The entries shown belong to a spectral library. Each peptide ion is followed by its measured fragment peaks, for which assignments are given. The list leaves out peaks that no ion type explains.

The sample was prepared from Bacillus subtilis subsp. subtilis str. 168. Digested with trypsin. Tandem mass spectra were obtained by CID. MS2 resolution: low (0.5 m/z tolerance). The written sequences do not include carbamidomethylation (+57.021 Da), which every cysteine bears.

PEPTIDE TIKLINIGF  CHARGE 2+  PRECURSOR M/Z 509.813
166.0 16 y1
187.1 18 a2
215.0 15 b2
223.0 30 y2
336.2 17 y3
343.3 5 b3
427.3 29 b8(2+)
450.2 69 y4
451.2 5 y4 13C
456.3 13 b4
501.0 22 p-18(2+)
563.3 9 y5
564.3 3 y5 13C
569.4 100 b5
570.4 12 b5 13C
676.3 20 y6
677.4 4 y6 13C
683.4 28 b6
684.4 6 b6 13C
796.5 86 b7
797.6 15 b7 13C
804.5 88 y7
805.5 19 y7 13C
853.6 54 b8
854.6 14 b8 13C
How sure: confident

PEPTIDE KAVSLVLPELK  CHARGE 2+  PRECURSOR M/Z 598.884
260.3 39 y2
368.3 17 b4-18
468.4 17 y4-18
471.5 17 a5
481.4 20 b5-18
486.4 70 y4
499.5 23 b5
580.4 93 b6-18
694.6 16 b7-17
698.5 47 y6
699.5 22 y6 13C
711.6 74 b7
811.7 34 y7
898.6 69 y8
937.7 100 b9
938.6 23 b9 13C
997.8 61 y9
1068.8 61 y10
How sure: confident

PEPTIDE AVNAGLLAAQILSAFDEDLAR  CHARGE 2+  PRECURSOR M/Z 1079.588
603.4 7 y5
611.4 5 a7
718.4 24 y6
719.4 6 y6 13C
781.6 13 b9
865.5 58 y7
866.6 11 y7 13C
909.6 7 b10
936.6 61 y8
937.6 12 y8 13C
994.8 9 y19(2+)
1005.7 12 b11-17
1006.7 8 b11-17 13C
1022.7 40 b11
1023.6 100 y9
1024.6 29 y9 13C
1118.8 13 b12-17
1135.8 42 b12
1136.6 62 y10
1137.7 19 y10 13C
1222.8 17 b13
1223.8 10 b13 13C
1249.8 21 y11
1250.9 9 y11 13C
1275.8 18 b14-18
1293.8 14 b14
1295.0 7 b14 13C
1377.9 20 y12
1378.9 12 y12 13C
1441.0 13 b15
1442.0 6 b15 13C
1448.8 23 y13
1449.9 10 y13 13C
1520.0 17 y14
1521.0 12 y14 13C
1685.0 6 b17
How sure: confident